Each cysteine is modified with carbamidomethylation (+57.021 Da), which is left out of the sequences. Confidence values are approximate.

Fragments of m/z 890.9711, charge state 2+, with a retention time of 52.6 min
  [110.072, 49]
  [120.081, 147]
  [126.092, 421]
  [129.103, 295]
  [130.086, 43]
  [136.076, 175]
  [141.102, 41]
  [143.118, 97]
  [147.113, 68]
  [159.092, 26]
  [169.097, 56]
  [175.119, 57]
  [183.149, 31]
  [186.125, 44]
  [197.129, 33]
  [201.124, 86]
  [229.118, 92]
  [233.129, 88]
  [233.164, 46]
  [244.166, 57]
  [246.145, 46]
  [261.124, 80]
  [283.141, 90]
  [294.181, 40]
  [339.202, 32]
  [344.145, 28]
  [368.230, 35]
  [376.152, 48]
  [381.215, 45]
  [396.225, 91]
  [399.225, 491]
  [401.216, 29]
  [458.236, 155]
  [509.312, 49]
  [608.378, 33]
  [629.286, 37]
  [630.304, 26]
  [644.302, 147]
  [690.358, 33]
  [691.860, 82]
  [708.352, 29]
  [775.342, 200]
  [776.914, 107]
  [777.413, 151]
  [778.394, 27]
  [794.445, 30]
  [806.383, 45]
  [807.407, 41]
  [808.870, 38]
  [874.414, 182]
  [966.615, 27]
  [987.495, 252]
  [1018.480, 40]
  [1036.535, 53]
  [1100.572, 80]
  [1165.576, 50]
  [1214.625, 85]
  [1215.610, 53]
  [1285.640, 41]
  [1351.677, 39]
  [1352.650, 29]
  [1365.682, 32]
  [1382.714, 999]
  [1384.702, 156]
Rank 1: [+42.0106]-DLKPANILVMGEGPER
Confidence in the match: 0.55
Also possible: DLK[+42.0106]PANILVMGEGPER (0.40)
Localization is not certain.
Neutral mass: 1779.928 Da
Fragment matches (first sequence):
141.102,internal PA-CO
169.097,internal PA
175.119,y1
283.141,internal PAN
381.215,b3-H2O
396.225,internal PANI
399.225,b3
401.216,y3
458.236,y4
509.312,internal PANIL
608.378,internal PANILV
644.302,y6
691.860,y13^2+
775.342,y7
777.413,b7-NH3
794.445,b7
874.414,y8
987.495,y9
1100.572,y10
1214.625,y11
1365.682,y13-NH3
1382.714,y13

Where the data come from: The material is from Homo sapiens. Proteins were subjected to digestion with trypsin. Frag. method: HCD.